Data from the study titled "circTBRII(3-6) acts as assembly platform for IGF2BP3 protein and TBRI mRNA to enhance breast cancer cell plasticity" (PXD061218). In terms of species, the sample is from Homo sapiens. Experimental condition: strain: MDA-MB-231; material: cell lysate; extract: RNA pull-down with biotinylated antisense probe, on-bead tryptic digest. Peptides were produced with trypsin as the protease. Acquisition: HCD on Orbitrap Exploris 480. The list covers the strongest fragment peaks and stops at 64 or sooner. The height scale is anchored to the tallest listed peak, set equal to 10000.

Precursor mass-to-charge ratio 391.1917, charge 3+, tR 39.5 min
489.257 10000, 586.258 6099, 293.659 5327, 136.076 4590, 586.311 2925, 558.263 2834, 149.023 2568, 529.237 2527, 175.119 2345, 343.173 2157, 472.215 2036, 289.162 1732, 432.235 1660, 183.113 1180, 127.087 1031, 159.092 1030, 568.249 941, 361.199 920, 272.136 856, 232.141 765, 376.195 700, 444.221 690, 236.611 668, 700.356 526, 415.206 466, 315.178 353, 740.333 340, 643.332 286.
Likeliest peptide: RDAEGGPGAWR - 0.99
Chemical formula: C49H74N18O16
Monoisotopic mass: 1170.5530 Da
Error: +0.2 ppm
Intensity explained: 78%
Cleavages seen: 9 of 10
From protein: RecQ-mediated genome instability protein 2 (RMI2, Q96E14)
Protein positions: 32-42
Neutral mass: 1170.553 Da
Order not shown by the fragments: R1-D2
Assigned peaks: 489.26 [y4] | 586.26 [b6] | 293.66 [y5^2] | 586.31 [y5] | 558.26 [a6] | 529.24 [b5] | 175.12 [y1] | 343.17 [b3] | 472.22 [b4] | 432.24 [y3] | 159.09 [immonium W] | 568.25 [b6-18] | 361.20 [y2] | 272.14 [b2] | 444.22 [a4] | 236.61 [b4^2] | 700.36 [y7] | 415.21 [y8^2] | 315.18 [a3] | 740.33 [b8] | 643.33 [y6]